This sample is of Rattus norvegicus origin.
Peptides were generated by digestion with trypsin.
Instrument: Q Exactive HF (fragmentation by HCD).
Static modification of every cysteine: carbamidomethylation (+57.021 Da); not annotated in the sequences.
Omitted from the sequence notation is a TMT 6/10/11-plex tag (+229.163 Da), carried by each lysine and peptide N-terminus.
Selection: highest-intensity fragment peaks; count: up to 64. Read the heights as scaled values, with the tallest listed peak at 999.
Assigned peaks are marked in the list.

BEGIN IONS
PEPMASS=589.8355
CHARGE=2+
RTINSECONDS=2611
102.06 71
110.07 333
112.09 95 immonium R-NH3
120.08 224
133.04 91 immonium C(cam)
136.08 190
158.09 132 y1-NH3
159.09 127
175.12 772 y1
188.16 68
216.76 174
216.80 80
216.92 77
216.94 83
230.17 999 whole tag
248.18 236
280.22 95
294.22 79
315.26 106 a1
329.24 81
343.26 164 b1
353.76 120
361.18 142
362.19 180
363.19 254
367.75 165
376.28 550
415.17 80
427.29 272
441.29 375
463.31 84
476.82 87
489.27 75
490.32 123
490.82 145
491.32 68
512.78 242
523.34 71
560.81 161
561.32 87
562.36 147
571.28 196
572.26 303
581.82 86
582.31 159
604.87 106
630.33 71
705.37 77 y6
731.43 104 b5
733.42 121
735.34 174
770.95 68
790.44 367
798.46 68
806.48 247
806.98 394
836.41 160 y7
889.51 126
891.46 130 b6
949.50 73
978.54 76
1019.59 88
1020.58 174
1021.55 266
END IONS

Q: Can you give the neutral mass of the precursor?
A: Multiplying (m/z − 1.00728) by 2 gives a neutral mass of 1177.656 Da.

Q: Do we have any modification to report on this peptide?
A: Modifications to report: none.

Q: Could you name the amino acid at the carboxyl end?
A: R (arginine).

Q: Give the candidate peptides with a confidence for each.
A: LMSLGCIR - 99%

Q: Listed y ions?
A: y1, y6 and y7.